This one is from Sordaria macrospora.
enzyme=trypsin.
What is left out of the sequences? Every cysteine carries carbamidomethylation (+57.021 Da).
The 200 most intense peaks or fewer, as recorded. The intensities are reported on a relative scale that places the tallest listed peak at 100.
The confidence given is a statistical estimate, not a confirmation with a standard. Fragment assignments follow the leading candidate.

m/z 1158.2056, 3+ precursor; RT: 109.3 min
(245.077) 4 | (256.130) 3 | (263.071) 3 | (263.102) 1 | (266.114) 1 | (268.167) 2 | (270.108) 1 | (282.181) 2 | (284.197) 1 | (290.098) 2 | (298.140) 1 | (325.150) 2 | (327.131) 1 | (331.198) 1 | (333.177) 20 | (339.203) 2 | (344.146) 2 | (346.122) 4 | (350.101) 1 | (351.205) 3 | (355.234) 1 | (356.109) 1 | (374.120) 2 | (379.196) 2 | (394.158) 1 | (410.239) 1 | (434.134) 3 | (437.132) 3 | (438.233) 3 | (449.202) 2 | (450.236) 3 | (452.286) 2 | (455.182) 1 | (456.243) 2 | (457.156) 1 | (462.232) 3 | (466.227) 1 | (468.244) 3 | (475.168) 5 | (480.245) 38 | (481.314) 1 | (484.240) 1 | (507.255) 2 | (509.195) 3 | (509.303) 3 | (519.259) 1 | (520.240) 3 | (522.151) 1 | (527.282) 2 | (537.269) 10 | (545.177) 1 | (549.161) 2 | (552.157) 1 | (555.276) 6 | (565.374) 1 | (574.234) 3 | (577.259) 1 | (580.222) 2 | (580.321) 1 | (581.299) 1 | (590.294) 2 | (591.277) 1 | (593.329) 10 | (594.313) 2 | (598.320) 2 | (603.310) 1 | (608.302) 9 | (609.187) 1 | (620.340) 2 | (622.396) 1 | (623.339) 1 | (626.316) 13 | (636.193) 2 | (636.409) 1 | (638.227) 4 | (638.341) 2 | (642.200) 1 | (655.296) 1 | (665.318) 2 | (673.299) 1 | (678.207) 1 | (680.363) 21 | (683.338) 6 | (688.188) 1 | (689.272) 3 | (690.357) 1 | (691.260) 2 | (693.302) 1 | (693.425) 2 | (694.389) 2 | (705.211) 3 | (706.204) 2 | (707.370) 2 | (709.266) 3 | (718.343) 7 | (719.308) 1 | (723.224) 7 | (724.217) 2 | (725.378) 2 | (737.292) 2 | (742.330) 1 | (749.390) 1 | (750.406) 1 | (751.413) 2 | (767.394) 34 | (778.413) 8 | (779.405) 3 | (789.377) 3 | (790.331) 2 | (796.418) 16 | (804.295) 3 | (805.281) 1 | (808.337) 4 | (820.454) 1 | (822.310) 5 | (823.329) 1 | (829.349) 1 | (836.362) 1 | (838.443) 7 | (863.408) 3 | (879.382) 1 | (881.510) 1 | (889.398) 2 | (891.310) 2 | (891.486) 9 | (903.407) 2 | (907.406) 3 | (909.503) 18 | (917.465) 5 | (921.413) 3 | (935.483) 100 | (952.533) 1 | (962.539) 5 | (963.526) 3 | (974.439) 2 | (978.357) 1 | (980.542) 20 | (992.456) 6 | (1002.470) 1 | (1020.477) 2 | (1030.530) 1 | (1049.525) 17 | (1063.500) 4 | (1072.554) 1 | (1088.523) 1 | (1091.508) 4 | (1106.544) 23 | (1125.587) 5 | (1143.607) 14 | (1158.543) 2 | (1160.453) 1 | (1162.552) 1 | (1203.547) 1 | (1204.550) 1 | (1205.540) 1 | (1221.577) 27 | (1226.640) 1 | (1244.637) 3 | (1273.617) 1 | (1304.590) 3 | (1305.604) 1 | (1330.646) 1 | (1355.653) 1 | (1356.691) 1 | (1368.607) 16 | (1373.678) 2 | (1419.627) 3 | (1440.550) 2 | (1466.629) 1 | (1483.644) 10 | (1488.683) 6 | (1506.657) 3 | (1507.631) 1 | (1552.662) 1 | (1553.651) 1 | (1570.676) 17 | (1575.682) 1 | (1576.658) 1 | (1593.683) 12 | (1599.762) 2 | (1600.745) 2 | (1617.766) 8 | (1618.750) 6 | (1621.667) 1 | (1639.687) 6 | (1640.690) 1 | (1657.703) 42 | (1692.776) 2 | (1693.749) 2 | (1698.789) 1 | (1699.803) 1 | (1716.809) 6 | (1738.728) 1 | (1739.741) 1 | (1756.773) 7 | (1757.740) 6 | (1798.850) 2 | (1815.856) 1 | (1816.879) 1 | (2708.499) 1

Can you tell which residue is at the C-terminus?
Lysine, K.

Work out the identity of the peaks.
245.077: int(ED), 256.130: int(PAS), 263.071: int(DM[+15.9949]), 263.102: int(FD), 268.167: int(GPL), 270.108: b3-H2O, 282.181: int(PLA), 284.197: int(GIL), 290.098: int(SSD), 327.131: b4-H2O, 333.177: y3, 339.203: int(GPLA), 344.146: int(DEV), 346.122: int(TED), 350.101: int(SDM[+15.9949]), 355.234: int(LAGI), 356.109: int(EDE-H2O), 374.120: int(EDE), 394.158: int(YTE), 434.134: int(M[+15.9949]N[+0.9840]GN), 437.132: int(SSDM[+15.9949]), 452.286: int(PLAGI), 456.243: int(PASSI), 462.232: y4-H2O, 468.244: y9++, 475.168: int(TEDE), 480.245: y4, 527.282: a6, 537.269: b6-H2O, 555.276: b6, 565.374: int(PLAGIL), 593.329: y5, 598.320: a7, 603.310: int(PASSIF), 608.302: b7-H2O, 626.316: b7, 665.318: b8-H2O, 680.363: y6, 683.338: b8, 742.330: y14++, 749.390: y7-H2O, 767.394: y7, 778.413: b9-H2O, 796.418: b9, 829.349: y16++, 881.510: a10, 891.486: b10-H2O, 909.503: b10, 917.465: y9-H2O, 935.483: y9, 962.539: b11-H2O, 980.542: b11, 1049.525: y10, 1088.523: y11-H2O, 1106.544: y11, 1125.587: b12-H2O, 1143.607: b12, 1221.577: y12, 1226.640: b13-H2O, 1244.637: b13, 1368.607: y13, 1373.678: b14, 1466.629: y14-NH3, 1483.644: y14, 1552.662: y15-H2O, 1553.651: y15-NH3, 1570.676: y15, 1599.762: b16-H2O, 1617.766: b16, 1639.687: y16-H2O, 1640.690: y16-H2O M+1, 1657.703: y16, 1692.776: y33-NH3++, 1739.741: y17-NH3, 1756.773: y17

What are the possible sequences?
ASEGPLAGILAYTEDEVVSSDM[+15.9949]N[+0.9840]GNPASSIFDAK
Est. probability: 0.99

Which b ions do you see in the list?
b6, b7, b8, b9, b10, b11, b12, b13, b14 and b16.

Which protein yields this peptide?
Glyceraldehyde-3-phosphate dehydrogenase (GPD, Q8WZN0), residues 264 to 297.

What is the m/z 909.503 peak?
It is b10 at m/z 909.503: the first 10 residues (ASEGPLAGIL), charge 1+.